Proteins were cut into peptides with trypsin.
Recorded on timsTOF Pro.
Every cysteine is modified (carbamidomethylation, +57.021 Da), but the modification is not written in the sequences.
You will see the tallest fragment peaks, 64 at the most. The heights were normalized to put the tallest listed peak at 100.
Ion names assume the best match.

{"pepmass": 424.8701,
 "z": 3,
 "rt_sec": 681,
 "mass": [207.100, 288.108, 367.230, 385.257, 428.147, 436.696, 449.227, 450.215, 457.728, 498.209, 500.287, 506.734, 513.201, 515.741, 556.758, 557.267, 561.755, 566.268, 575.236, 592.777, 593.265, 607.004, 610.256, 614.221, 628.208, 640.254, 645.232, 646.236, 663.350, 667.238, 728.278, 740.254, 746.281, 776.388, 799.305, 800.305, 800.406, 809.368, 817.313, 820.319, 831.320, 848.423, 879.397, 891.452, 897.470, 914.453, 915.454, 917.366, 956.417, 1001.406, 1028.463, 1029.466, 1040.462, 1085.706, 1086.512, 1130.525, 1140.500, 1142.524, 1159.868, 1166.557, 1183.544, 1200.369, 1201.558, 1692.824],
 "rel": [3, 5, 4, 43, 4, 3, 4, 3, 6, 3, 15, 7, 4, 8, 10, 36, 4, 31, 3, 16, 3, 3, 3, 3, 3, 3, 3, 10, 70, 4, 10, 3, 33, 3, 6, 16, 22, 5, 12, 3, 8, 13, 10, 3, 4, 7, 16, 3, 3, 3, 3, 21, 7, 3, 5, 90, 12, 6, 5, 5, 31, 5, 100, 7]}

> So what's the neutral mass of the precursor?
The neutral mass is 1271.588 Da, from (m/z − 1.00728) × 3.

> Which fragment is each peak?
385.257 [y(3) +PLR], 500.287 [y(4) +D], 663.350 [y(5) +Y], 800.406 [y(6) +H], 914.453 [y(7) +N], 457.728 [y(7)^2+], 1029.466 [y(8) +D], 1130.525 [y(9) +T], 1201.558 [y(10) +A], 610.256 [b(6)], 506.734 [y(8)-NH3^2+], 556.758 [y(9)-H2O^2+], 1183.544 [y(10)-H2O], 592.777 [y(10)-NH3^2+]

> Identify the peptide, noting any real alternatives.
AATDNHYDPLR
Estimated confidence: 99%

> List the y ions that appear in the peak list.
y3, y4, y5, y6, y7, y8, y9 and y10.